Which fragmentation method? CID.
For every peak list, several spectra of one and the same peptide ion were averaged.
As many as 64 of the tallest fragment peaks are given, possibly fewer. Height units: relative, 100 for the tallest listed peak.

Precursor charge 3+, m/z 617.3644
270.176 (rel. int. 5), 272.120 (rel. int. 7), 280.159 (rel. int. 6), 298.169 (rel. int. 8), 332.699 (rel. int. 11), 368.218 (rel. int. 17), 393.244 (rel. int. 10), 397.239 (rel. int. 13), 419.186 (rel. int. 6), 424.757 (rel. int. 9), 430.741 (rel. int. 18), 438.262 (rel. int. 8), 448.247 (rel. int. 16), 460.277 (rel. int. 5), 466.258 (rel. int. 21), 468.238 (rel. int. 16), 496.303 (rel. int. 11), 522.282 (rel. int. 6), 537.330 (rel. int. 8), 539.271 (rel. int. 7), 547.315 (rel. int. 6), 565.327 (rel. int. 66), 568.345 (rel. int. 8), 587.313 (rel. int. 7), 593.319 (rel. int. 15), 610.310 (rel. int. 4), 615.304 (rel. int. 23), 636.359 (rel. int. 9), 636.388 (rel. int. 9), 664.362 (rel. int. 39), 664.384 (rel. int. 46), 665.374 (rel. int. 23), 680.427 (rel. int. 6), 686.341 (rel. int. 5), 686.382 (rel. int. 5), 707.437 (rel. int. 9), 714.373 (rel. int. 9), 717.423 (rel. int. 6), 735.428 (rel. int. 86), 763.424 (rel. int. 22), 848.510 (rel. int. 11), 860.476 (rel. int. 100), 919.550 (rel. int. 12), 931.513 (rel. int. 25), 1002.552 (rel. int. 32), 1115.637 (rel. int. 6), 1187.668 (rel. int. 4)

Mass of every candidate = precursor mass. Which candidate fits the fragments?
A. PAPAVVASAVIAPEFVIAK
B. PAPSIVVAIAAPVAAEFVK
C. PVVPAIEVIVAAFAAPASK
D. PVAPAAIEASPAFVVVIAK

Final answer: B, PAPSIVVAIAAPVAAEFVK. Matching b and y ions: 0 for A, 16 for B, 1 for C and 0 for D.

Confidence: very strong, 99%
Assignments: y3 at 393.244; y4 at 522.282; y5 at 593.319; y6 at 664.362; y7 at 763.424; y8 at 860.476; y8++ at 430.741; y9 at 931.513; y10 at 1002.552; y11 at 1115.637; b5 at 466.258; b6 at 565.327; b7 at 664.384; b8 at 735.428; b9 at 848.510; b10 at 919.550; b5-H2O at 448.247; b6-H2O at 547.315; b8-H2O at 717.423; a5 at 438.262; a6 at 537.330; a8 at 707.437; int(VVA) at 270.176; int(AAE) at 272.120; int(PSI-H2O) at 280.159; int(PSI) at 298.169; int(PSIV) at 397.239; int(AAEF) at 419.186; int(PVAAE) at 468.238; int(PSIVV) at 496.303; int(PVAAEF) at 615.304; y6 M+1 at 665.374